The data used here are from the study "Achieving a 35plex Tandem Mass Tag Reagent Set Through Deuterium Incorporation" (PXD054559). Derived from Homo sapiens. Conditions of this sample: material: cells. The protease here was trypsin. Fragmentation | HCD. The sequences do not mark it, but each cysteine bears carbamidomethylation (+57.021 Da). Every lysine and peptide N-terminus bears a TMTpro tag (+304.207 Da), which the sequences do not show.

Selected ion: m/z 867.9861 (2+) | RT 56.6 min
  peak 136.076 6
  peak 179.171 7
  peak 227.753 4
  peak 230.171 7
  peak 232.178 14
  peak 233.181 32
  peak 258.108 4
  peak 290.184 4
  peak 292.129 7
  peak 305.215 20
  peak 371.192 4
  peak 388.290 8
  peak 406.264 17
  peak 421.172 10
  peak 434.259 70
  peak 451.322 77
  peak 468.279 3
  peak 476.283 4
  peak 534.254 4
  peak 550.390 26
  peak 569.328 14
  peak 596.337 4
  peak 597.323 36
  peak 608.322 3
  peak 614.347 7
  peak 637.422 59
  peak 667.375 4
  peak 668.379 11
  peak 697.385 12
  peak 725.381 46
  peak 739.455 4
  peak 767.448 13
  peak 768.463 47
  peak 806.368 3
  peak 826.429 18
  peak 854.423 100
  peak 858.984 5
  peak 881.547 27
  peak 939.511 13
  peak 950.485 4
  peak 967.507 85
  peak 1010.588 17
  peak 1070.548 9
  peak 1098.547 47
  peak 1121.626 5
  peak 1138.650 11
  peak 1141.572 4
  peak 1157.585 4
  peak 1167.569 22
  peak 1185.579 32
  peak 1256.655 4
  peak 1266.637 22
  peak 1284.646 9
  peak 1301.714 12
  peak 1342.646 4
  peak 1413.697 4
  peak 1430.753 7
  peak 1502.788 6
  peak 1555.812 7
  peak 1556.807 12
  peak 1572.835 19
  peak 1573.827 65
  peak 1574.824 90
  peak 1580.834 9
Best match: EYQELMSVK (0.99)
Mods: only the fixed ones | Calculated mass: 1733.9519 Da | Precursor mass error: +3.3 ppm | Matched intensity: 72% | Bond coverage: 8 of 8 | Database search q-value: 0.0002
What each peak is: {"136.076": "imm. Y", "258.108": "QE internal", "292.129": "YQ internal", "305.215": "intact tag", "371.192": "QEL internal", "406.264": "a1", "421.172": "YQE internal", "434.259": "b1", "451.322": "y1", "534.254": "YQEL internal", "550.390": "y2", "569.328": "a2", "597.323": "b2", "637.422": "y3", "697.385": "a3", "725.381": "b3", "768.463": "y4", "826.429": "a4", "854.423": "b4", "858.984": "precursor-H2O²⁺", "881.547": "y5", "939.511": "a5", "950.485": "b5-NH3", "967.507": "b5", "1010.588": "y6", "1070.548": "a6", "1098.547": "b6", "1121.626": "y7-NH3", "1138.650": "y7", "1157.585": "a7", "1167.569": "b7-H2O", "1185.579": "b7", "1256.655": "a8", "1266.637": "b8-H2O", "1284.646": "b8", "1301.714": "y8"}